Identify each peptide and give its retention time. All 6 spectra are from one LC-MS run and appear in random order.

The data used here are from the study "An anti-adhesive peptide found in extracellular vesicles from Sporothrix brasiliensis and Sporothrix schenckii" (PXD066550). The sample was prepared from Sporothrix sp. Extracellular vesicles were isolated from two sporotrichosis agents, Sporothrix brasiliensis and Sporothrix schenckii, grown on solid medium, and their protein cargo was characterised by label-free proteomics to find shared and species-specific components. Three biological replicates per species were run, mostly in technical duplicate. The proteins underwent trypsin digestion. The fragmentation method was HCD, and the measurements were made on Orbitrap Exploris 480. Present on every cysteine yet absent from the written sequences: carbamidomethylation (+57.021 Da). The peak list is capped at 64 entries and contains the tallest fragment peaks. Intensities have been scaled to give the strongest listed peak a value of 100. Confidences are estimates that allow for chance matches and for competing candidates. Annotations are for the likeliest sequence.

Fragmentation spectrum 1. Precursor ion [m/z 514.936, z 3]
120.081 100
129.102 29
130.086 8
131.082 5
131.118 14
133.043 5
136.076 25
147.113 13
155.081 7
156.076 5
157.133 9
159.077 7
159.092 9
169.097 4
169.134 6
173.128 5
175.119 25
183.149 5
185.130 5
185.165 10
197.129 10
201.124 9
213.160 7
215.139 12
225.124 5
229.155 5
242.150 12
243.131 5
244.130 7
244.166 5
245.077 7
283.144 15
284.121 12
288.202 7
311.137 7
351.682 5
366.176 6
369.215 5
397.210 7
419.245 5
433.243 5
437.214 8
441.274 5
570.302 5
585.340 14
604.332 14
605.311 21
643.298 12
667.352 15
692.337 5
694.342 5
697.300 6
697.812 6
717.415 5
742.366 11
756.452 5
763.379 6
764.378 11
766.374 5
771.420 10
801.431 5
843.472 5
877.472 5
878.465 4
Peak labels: 175.119 [y1 +R]; 643.298 [y5]; 742.366 [y6 +V]; 366.176 [b3 +DIH]; 437.214 [b4 +A]; 351.682 [b7^2 +PAP]; 801.431 [b8 +V]; 201.124 [a2]
Sequence: DIHAPAPVVEAMHR - 99%
RT: 53.7 min

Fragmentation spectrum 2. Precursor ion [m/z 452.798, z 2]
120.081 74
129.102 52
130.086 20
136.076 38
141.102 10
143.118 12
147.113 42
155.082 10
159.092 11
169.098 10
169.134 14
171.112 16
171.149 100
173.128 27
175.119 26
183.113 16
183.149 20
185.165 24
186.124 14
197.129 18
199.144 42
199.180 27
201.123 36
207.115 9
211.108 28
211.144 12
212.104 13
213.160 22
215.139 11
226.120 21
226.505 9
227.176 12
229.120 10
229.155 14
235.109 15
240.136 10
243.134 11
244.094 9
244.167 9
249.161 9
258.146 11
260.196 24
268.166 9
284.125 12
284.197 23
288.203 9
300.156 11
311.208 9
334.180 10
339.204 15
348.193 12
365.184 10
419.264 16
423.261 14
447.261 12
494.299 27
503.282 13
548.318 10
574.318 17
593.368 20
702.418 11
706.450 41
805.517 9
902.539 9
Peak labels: 147.113 [y1 +K]; 260.196 [y2 +L]; 423.261 [y3 +Y]; 494.299 [y4 +A]; 593.368 [y5 +V]; 706.450 [y6 +L]; 805.517 [y7 +V]; 199.144 [b2 +VV]; 129.102 [y1-H2O]; 130.086 [y1-NH3]; 171.149 [a2]; 284.197 [internal LVA]; 334.180 [internal VAY]; 348.193 [internal AYL]; 447.261 [internal LVAY]; 136.076 [immonium Y]
Sequence: VVLVAYLK - 99%
RT: 67.4 min

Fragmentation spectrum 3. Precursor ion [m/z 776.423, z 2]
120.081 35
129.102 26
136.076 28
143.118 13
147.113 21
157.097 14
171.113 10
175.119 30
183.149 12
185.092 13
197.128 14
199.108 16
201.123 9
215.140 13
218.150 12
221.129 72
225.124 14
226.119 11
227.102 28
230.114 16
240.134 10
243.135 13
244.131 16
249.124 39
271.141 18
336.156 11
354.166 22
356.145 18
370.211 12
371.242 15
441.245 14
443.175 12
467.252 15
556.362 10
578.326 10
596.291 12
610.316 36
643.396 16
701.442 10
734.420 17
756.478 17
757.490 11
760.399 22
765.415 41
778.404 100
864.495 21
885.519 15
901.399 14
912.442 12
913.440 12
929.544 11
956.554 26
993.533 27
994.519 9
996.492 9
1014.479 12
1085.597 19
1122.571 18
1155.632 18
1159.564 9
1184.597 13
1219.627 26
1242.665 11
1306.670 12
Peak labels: 175.119 [y1 +R]; 371.242 [y3 +PV]; 556.362 [y5 +GK]; 643.396 [y6 +S]; 756.478 [y7 +L]; 885.519 [y8 +E]; 956.554 [y9 +A]; 1085.597 [y10 +E]; 225.124 [b2 +[Gln->pyro-Glu]-QL]; 354.166 [b3 +E]; 467.252 [b4 +L]; 596.291 [b5 +E]; 996.492 [b9]; 336.156 [b3-H2O]; 197.128 [a2]; 370.211 [internal SGKP]
Sequence: [Gln->pyro-Glu]-QLELEAELSGKPVR - 99%
RT: 80.4 min

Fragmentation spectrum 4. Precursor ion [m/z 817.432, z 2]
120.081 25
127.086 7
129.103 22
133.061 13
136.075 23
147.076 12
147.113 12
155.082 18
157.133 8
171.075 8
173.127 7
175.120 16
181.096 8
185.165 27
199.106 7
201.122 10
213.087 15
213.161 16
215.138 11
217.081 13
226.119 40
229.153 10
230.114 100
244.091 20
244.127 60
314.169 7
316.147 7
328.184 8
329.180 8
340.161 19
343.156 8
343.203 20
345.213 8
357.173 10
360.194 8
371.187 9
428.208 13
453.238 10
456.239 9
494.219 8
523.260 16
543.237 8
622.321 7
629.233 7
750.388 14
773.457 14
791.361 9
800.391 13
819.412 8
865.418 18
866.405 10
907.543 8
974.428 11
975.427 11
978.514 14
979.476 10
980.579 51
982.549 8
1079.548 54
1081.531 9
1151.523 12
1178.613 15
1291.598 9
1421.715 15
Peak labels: 175.120 [y1 +R]; 360.194 [y4 +GGA]; 523.260 [y5 +Y]; 622.321 [y6 +V]; 750.388 [y7 +Q]; 865.418 [y8 +D]; 978.514 [y9 +L]; 1079.548 [y10 +T]; 1178.613 [y11 +V]; 1421.715 [y13 +DQ]; 213.161 [b2 +VI]; 328.184 [b3 +D]; 456.239 [b4 +Q]; 185.165 [a2]; 329.180 [internal QVT]; 357.173 [internal IDQ]; 136.075 [immonium Y]
Sequence: VIDQVTLDQVYGGAR - 99%
RT: 69.0 min

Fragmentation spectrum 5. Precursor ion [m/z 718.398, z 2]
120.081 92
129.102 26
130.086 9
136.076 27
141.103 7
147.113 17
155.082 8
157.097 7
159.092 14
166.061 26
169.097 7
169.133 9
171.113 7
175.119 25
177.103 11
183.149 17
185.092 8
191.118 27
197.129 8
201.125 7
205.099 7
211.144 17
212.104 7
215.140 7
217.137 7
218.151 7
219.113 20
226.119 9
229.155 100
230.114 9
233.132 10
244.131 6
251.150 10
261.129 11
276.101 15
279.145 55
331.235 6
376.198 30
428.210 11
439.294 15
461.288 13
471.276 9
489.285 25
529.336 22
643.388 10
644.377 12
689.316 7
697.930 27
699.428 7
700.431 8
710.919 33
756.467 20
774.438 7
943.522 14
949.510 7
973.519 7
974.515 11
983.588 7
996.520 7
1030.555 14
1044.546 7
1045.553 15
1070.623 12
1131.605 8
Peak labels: 147.113 [y1 +K]; 218.151 [y2 +A]; 331.235 [y3 +I]; 529.336 [y5 +PT]; 643.388 [y6 +N]; 756.467 [y7 +L]; 983.588 [y9 +NI]; 1070.623 [y10 +S]; 219.113 [b2 +AF]; 129.102 [y1-H2O]; 130.086 [y1-NH3]; 201.125 [y2-NH3]; 191.118 [a2]; 120.081 [immonium F]
Sequence: AFFSNILNPTIAK - 90%
RT: 91.0 min

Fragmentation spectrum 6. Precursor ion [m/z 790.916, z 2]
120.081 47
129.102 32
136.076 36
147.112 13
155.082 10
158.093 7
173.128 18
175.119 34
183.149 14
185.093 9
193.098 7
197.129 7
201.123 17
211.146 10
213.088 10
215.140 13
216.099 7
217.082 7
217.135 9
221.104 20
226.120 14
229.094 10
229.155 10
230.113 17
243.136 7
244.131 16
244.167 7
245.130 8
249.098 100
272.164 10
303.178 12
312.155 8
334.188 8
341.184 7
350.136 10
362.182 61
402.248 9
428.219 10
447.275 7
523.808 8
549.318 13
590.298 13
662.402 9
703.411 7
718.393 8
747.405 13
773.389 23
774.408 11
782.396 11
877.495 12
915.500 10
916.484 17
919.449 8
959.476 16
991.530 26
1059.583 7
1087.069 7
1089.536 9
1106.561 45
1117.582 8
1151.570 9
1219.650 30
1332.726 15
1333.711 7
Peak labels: 175.119 [y1 +R]; 303.178 [y2 +Q]; 402.248 [y3 +V]; 549.318 [y4 +F]; 662.402 [y5 +L]; 877.495 [y7 +SQ]; 991.530 [y8 +N]; 1106.561 [y9 +D]; 1219.650 [y10 +L]; 1332.726 [y11 +L]; 249.098 [b2 +[Gln->pyro-Glu]-QH]; 362.182 [b3 +L]; 590.298 [b5 +LD]; 158.093 [y1-NH3]; 1089.536 [y9-NH3]; 221.104 [a2]; 334.188 [a3]; 782.396 [p-NH3^2]; 216.099 [internal SQ]; 120.081 [immonium F]
Sequence: [Gln->pyro-Glu]-QHLLDNSQLFVQR - 99%
RT: 76.0 min